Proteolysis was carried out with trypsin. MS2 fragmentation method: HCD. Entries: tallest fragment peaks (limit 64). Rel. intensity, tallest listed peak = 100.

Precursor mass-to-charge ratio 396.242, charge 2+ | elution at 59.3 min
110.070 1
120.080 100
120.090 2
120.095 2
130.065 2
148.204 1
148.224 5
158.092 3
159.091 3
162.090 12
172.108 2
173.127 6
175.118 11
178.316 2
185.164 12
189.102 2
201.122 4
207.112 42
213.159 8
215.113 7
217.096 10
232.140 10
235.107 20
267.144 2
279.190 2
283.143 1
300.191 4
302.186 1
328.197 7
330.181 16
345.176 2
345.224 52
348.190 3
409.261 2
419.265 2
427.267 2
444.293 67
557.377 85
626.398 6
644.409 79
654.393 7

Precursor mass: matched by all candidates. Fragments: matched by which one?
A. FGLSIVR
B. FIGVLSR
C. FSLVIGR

It is C, FSLVIGR. Matched b and y ions per candidate: 2 for A, 2 for B and 9 for C.

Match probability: 99%
Ion assignments: immonium F at 120.080 | y1-NH3 at 158.092 | internal SL-CO at 173.127 | y1 at 175.118 | internal LV-CO at 185.164 | internal SL at 201.122 | a2 at 207.112 | internal LV at 213.159 | y2-NH3 at 215.113 | b2-H2O at 217.096 | y2 at 232.140 | b2 at 235.107 | y5++ at 279.190 | internal SLV at 300.191 | y3-NH3 at 328.197 | b3-H2O at 330.181 | y3 at 345.224 | b3 at 348.190 | y4-NH3 at 427.267 | y4 at 444.293 | y5 at 557.377 | y6-H2O at 626.398 | y6 at 644.409